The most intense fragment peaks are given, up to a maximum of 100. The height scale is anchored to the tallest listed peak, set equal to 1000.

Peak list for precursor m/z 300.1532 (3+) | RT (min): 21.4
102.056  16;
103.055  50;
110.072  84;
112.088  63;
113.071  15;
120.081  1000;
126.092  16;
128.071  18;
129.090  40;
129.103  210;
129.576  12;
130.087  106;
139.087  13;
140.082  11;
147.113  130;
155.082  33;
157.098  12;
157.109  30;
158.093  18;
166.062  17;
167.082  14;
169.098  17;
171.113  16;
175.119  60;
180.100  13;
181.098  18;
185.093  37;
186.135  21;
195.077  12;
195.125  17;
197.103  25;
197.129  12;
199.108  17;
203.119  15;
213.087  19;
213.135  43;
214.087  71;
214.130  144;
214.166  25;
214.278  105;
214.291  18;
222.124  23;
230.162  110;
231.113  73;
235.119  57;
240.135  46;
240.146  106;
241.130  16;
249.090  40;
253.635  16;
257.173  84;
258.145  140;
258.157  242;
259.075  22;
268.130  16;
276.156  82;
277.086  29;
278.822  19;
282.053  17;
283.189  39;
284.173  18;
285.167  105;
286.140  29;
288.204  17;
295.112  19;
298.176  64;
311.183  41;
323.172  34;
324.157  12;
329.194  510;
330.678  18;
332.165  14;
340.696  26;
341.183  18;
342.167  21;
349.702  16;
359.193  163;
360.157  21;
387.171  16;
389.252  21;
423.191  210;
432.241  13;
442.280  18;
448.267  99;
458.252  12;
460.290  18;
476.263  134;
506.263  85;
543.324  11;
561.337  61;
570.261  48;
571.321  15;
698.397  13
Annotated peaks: 147.113 y1 +K; 276.156 y2 +E; 423.191 y3 +M(ox); 570.261 y4 +F; 258.157 b2 +RT; 329.194 b3 +A; 476.263 b4 +F; 129.103 y1-H2O; 130.087 y1-NH3; 258.145 y2-H2O; 129.576 y2-H2O++; 359.193 y3-CH4SO; 506.263 y4-CH4SO; 240.146 b2-H2O; 241.130 b2-NH3; 311.183 b3-H2O; 458.252 b4-H2O; 230.162 a2; 448.267 a4; 278.822 precursor-CH4SO+++; 249.090 M(ox)E-CO internal; 259.075 M(ox)E-H2O internal; 277.086 M(ox)E internal; 295.112 FM(ox) internal; 102.056 Imm-E; 112.088 Imm-R-NH3; 120.081 Imm-F
Candidate sequences:
1. RTAFM(ox)EK [secure, 99%]
Modifications: oxidation on M5 | Share of listed intensity explained: 64% | Source protein: Ribosomal oxygenase 1 (RIOX1, Q9H6W3) | Residues: 474-480 | Neutral mass: 897.438 Da

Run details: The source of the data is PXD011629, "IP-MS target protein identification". The sample: material: SDS-PAGE gel band of immunoprecipitate; treatment: immunoprecipitation with monoclonal antibody; extract: antibody pull-down, in-gel digest. enzyme=trypsin. How were the ions fragmented? By HCD.